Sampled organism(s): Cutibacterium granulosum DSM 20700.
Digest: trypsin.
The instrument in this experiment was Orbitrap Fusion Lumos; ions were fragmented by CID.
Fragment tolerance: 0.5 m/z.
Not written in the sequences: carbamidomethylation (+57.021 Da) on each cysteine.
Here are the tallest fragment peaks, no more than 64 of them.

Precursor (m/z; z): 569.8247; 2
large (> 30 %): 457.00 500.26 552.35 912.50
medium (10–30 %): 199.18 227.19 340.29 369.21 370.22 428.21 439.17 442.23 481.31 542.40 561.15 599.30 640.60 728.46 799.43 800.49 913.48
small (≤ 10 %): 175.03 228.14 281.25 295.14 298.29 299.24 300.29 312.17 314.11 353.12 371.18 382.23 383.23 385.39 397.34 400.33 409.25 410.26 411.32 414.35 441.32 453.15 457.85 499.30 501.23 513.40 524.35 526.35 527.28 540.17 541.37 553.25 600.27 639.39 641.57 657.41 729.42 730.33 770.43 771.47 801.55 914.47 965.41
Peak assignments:
mz,ion
912.50,y8
457.00,y8(2+)
500.26,y4
369.21,y3
799.43,y7
227.19,b2
728.46,y6
199.18,a2
599.30,y5
913.48,y8+i
561.15,p-18(2+)
340.29,b3
729.42,y6+i
639.39,b6
513.40,y9(2+)
501.23,y4+i
600.27,y5+i
400.33,y7(2+)
175.03,y1
383.23,a4
312.17,y2
770.43,b7
411.32,b4
295.14,y2-17
First choice: IILAEVMGHR, 0.99
Elemental formula: C50H87N15O13S
Calculated monoisotopic mass: 1137.6328 Da
Share of listed intensity explained: 52%
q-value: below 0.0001
Protein: ATP-dependent 6-phosphofructokinase (pfkA, U1FCF5)
Location: 173-182
Neutral mass: 1137.635 Da